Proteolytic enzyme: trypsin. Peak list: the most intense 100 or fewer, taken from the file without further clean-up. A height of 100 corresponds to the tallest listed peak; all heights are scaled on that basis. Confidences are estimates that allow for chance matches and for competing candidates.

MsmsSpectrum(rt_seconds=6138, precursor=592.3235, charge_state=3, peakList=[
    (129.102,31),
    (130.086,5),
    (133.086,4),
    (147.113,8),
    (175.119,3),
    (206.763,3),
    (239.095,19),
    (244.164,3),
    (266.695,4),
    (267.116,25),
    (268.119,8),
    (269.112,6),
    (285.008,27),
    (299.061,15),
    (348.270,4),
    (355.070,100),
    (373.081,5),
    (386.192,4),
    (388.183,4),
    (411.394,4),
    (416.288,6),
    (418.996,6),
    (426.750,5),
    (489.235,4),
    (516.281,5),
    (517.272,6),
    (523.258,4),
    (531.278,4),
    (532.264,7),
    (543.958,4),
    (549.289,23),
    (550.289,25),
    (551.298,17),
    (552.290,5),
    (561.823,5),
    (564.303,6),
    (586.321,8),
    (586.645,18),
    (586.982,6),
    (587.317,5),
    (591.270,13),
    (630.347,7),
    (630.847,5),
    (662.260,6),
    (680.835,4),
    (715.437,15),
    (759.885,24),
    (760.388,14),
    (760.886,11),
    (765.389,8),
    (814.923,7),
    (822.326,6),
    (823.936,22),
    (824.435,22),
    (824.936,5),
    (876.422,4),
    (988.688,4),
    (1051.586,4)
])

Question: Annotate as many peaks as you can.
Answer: b2++ 129.102 | y1-NH3+ 130.086 | y1+ 147.113 | internal-KGSD 388.183 | y4+ 416.288 | y8++ 426.750 | b5+ 516.281 | y11++ 561.823 | parent-H2O+++ 586.321 | parent-NH3+++ 586.645 | parent-NH3+++ isotope 586.982 | parent-NH3+++ 2nd isotope 587.317 | y12++ 630.347 | y12++ isotope 630.847 | y7+ 715.437 | y15++ 759.885 | y15++ isotope 760.388 | y15++ 2nd isotope 760.886 | b15++ 765.389 | b16++ 814.923 | y16++ 823.936 | y16++ isotope 824.435 | y16++ 2nd isotope 824.936 | y10+ 1051.586

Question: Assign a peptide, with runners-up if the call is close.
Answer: KKGSDHAAQHGIELGVK
Chance of being right: 0.99